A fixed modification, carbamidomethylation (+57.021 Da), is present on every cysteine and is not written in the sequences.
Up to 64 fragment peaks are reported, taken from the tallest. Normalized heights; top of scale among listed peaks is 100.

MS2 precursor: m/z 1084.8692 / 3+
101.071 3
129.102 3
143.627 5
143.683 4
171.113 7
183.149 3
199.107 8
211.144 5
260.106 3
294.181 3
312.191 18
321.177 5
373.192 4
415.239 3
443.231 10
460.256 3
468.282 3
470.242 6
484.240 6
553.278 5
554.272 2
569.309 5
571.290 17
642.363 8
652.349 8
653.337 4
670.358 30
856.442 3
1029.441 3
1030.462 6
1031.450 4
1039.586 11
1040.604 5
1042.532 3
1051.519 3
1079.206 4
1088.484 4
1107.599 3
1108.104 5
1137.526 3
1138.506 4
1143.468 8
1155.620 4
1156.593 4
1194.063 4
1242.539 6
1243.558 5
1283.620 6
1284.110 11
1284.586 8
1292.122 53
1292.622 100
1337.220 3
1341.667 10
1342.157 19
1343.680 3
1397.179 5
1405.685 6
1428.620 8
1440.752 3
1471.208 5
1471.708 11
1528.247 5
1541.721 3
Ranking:
- TPLMQVPVLVDLNGN(-17.03)HLWVNCEQQYSSK (0.35)
- TPLMQVPVLVDLN(-17.03)GNHLWVNCEQQYSSK (0.35)
Too few site-determining ions to place the modification firmly.
Labelled peaks (best match):
101.071	immonium Q
129.102	y1-H2O
171.113	a2
183.149	internal PL-CO
199.107	b2
211.144	internal PL
260.106	internal MQ
294.181	b3-H2O
312.191	b3
321.177	y3
373.192	internal LMQ
415.239	a4
443.231	b4
470.242	internal PLMQ
484.240	y4
553.278	b5-H2O
554.272	b5-NH3
569.309	internal PLMQV
571.290	b5
642.363	a6
652.349	b6-H2O
653.337	b6-NH3
670.358	b6
856.442	b16 2+
1029.441	y8
1030.462	y17 2+
1079.206	p-NH3 3+
1137.526	y19 2+
1143.468	y9
1194.063	y20 2+
1242.539	y10
1283.620	y22-NH3 2+
1292.122	y22 2+
1292.622	y22 2+ isotope
1341.667	y23 2+
1342.157	y23 2+ isotope
1397.179	y24-NH3 2+
1405.685	y24 2+
1428.620	y11
1471.208	y25 2+
1471.708	y25 2+ isotope
1541.721	y12

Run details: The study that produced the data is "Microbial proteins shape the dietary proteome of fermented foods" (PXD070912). Recorded for this sample: material: tempeh; extract: SDS lysate, S-Trap tryptic peptides. The digesting enzyme was trypsin. These are HCD spectra acquired on Orbitrap Exploris 480.